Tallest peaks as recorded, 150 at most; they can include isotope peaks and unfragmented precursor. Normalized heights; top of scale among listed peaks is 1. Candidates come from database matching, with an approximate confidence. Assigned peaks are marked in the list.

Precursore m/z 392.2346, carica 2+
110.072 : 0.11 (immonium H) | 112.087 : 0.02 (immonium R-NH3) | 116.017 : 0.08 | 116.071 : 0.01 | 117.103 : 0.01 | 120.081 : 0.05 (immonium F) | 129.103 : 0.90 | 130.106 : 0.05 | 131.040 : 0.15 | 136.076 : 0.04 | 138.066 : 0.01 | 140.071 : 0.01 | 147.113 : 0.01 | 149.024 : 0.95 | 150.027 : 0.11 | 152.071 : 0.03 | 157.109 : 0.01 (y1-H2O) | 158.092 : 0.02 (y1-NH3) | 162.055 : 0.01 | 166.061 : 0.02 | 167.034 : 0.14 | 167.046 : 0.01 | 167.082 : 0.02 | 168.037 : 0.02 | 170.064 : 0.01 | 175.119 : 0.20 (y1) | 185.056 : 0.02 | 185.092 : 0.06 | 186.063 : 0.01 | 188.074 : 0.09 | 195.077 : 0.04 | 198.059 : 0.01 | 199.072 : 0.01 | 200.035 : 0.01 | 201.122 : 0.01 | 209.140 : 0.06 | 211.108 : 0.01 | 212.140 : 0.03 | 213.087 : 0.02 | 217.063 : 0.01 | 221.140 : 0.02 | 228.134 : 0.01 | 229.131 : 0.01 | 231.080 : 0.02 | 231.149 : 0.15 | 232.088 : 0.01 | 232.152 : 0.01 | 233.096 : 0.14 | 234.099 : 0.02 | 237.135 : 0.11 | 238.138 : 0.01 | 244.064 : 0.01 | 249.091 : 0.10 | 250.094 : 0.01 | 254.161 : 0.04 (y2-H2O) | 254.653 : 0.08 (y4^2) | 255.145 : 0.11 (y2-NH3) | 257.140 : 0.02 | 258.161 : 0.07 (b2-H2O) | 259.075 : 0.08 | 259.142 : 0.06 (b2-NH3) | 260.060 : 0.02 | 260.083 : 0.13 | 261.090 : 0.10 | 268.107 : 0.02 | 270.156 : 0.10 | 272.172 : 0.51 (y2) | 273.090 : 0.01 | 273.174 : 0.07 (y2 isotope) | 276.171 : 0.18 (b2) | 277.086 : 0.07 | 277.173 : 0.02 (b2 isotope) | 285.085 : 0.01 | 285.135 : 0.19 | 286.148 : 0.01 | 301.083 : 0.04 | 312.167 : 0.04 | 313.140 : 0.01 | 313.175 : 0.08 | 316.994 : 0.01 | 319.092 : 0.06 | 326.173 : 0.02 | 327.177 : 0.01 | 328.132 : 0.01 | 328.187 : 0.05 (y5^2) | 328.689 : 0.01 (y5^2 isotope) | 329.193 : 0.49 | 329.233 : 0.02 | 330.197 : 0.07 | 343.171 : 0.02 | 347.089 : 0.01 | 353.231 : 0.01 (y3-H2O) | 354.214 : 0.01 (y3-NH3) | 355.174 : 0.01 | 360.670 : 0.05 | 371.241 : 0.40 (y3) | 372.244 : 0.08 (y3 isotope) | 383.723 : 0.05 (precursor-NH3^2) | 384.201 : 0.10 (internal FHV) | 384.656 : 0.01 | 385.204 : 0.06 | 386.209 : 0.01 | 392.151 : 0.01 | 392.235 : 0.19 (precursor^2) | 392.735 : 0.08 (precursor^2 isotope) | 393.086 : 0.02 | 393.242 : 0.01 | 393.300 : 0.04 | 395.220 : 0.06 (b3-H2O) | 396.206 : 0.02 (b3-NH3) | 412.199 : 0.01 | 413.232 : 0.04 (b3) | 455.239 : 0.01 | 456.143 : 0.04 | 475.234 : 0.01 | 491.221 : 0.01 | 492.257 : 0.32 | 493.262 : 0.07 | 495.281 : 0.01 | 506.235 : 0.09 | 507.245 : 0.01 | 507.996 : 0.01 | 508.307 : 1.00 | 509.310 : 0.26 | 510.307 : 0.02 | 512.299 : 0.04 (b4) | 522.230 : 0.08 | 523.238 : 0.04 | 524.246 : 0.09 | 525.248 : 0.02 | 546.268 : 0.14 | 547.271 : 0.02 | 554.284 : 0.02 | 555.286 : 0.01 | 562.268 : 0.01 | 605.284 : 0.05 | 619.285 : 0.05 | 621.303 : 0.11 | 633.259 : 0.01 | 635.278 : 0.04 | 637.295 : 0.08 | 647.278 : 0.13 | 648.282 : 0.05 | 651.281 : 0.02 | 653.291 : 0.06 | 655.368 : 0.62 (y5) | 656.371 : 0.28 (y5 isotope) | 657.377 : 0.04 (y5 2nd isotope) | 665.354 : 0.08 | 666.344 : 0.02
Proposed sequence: KFHVPR (98%)
Modifications: none
Molecular formula: C37H58N12O7
Calculated mass: 782.4551 Da
Mass error: -0.6 ppm
Backbone bonds with an ion: 5 of 5
Source protein: Epidermal growth factor receptor kinase substrate 8 (EPS8, Q12929)
Protein positions: 708-713
Organism: Homo sapiens
Order taken from the database: none

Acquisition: The sample was sourced from Homo sapiens. The protein sample was treated with trypsin for digestion. Acquired with HCD fragmentation.